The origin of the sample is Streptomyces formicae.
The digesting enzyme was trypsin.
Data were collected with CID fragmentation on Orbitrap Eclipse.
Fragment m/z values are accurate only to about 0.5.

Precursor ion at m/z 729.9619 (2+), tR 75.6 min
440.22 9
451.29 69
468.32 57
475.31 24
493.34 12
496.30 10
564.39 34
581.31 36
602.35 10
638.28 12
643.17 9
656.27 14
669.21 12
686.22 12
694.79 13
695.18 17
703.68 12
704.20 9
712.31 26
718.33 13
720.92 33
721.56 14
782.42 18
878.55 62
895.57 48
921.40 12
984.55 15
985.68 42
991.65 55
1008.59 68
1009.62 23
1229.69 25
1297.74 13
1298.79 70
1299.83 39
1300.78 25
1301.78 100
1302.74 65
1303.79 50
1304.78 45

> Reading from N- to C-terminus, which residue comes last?
The residue is lysine (K).

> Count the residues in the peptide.
8 residues in total.

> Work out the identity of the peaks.
y1 +K(tmtpro) (451.29); y2 +I (564.39); y6 (878.55); y7 +L (991.65); y7++ (496.30); b1 +(tmtpro)-Y (468.32); b2 +L (581.31); b3 +G (638.28); b5 +SG (782.42); b6 +L (895.57); b7 +I (1008.59); a1 (440.22); precursor-H2O++ (720.92); b7 iso1 (1009.62)

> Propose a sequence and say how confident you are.
(tmtpro)-YLGSGLIK(tmtpro) (secure)